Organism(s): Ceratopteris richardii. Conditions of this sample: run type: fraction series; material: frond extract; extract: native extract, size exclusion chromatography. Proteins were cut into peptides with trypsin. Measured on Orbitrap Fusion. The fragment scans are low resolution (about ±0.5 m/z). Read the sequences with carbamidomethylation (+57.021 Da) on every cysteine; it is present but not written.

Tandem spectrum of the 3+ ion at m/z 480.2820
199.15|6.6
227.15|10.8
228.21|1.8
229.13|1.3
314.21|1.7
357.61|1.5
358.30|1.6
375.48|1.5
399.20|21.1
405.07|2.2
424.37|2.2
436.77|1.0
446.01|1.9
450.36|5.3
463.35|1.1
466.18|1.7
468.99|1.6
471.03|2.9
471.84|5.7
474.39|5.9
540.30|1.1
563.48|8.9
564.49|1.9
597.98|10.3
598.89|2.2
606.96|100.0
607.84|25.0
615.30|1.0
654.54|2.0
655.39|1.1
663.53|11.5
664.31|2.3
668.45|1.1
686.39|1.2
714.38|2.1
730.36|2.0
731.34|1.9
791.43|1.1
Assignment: LLSPEGKPPPYLK
Conf.: probable
Modifications: none | Monoisotopic mass: 1437.8232 Da | Cleavages seen: 5 of 12 | Source protein: CS domain-containing protein (KP509_31G034300, A0A8T2QYS4) | Species: Ceratopteris richardii | Order taken from the database: P4-E5, G6-K7, P8-K13
Fragment matches: 199.15: a2 | 227.15: b2 | 399.20: y11-H2O+++ or y11-NH3+++ | 450.36: y8++ | 474.39: p-H2O+++ | 563.48: y10++ | 597.98: y11-H2O++ | 606.96: y11++ | 663.53: y12++ | 714.38: y6